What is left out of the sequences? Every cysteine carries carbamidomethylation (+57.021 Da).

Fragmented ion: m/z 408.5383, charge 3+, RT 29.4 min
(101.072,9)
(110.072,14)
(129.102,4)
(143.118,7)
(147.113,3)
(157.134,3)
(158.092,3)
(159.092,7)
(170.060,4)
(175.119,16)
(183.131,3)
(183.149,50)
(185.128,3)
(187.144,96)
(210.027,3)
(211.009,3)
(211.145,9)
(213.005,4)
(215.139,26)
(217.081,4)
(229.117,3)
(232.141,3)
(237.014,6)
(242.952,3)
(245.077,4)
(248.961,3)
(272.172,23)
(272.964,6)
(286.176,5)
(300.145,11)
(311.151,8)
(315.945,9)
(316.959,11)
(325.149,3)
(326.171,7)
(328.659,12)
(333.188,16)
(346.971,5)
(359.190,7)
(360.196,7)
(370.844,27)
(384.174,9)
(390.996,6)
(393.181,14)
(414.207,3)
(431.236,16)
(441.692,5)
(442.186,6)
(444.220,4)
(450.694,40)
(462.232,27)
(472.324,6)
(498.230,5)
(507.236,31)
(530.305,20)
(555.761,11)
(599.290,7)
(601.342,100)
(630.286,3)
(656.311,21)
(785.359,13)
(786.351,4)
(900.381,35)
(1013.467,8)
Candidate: LPIDEGHETGR
Posterior probability: 0.99
Mods: none | Formula: C51H82N16O19 | Theoretical neutral mass: 1222.5942 Da | Explained intensity: 49% | Backbone bonds with an ion: 10 of 10 | Measured neutral mass: 1222.593 Da | Order not fixed by the main ion series: none
Assigned peaks:
- imm(H), 110.072
- y1-NH3, 158.092
- y1, 175.119
- a2, 183.149
- b2, 211.145
- int(DE-CO), 217.081
- int(ID), 229.117
- y2, 232.141
- int(DE), 245.077
- y5^2+, 300.145
- int(PID), 326.171
- y6^2+, 328.659
- y3, 333.188
- y10^3+, 370.844
- y7-H2O^2+, 384.174
- y7^2+, 393.181
- y8-H2O^2+, 441.692
- y8-NH3^2+, 442.186
- y4-H2O, 444.220
- y8^2+, 450.694
- y4, 462.232
- y9-H2O^2+, 498.230
- y9^2+, 507.236
- y10^2+, 555.761
- y5, 599.290
- y6, 656.311
- y7, 785.359
- y8, 900.381
- y9, 1013.467

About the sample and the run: Digestion was done with trypsin. Which instrument and fragmentation? Q Exactive and HCD.